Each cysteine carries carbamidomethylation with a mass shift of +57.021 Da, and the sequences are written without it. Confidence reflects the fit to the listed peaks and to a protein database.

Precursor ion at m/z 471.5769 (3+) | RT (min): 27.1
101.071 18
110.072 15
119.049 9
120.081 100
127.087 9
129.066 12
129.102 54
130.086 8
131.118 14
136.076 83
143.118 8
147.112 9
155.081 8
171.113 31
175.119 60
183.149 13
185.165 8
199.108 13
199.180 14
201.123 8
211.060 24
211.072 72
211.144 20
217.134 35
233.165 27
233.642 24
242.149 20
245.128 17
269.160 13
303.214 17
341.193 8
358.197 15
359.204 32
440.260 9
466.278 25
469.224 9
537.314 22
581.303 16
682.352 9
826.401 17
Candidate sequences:
* TPFLQSGTDYKR	99%
Mods: none | Chemical formula: C63H97N17O20 | Calculated monoisotopic mass: 1411.7096 Da | Mass error: -0.5 ppm | Backbone bonds with an ion: 7 of 11 | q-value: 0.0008
Labelled peaks: 101.071 immonium Q | 120.081 immonium F | 136.076 immonium Y | 171.113 a2 | 175.119 y1 | 199.108 b2 | 217.134 PF-CO internal | 233.642 y3^2 | 242.149 LQ internal | 245.128 PF internal | 303.214 y2 | 466.278 y3 | 469.224 y8-NH3^2 | 581.303 y4 | 682.352 y5 | 826.401 y7

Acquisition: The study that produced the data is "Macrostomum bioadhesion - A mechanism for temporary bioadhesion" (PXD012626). Source species: Macrostomum lignano. Conditions of this sample: strain: DV1. The peptides result from digestion with trypsin. Spectra from Q Exactive, fragmentation method HCD.